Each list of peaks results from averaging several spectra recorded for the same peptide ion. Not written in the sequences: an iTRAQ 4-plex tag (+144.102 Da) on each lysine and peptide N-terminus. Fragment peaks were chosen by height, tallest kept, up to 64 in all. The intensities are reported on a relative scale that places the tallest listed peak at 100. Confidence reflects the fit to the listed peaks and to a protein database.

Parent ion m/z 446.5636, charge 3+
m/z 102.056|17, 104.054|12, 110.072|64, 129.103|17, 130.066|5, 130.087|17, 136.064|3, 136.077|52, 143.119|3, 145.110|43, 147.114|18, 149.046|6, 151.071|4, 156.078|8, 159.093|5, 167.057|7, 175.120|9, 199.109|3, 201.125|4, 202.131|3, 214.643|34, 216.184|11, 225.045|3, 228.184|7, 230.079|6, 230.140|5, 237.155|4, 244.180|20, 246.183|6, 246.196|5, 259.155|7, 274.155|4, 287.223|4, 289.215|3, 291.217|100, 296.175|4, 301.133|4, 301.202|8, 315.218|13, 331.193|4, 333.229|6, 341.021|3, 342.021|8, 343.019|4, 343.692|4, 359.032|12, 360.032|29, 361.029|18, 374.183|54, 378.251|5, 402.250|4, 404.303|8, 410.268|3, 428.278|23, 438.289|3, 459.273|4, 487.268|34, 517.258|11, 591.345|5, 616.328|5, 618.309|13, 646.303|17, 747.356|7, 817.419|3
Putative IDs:
1) NDIMEYHK [almost certain]
Modifications: only the fixed ones
Order not fixed by the main ion series: none
Fragment matches: 291.217 y1 +K | 428.278 y2 +H | 214.643 y2++ | 591.345 y3 +Y | 296.175 y3++ | 259.155 b1 +N | 374.183 b2 +D | 487.268 b3 +I | 618.309 b4 +M | 747.356 b5 +E | 410.268 y2-H2O | 459.273 a3 | 301.133 internal-YH | 102.056 immonium E | 104.054 immonium M | 110.072 immonium H | 136.077 immonium Y | 145.110 cleaved tag

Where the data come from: Origin (species): Plasmodium falciparum. Peptide fragmentation: HCD.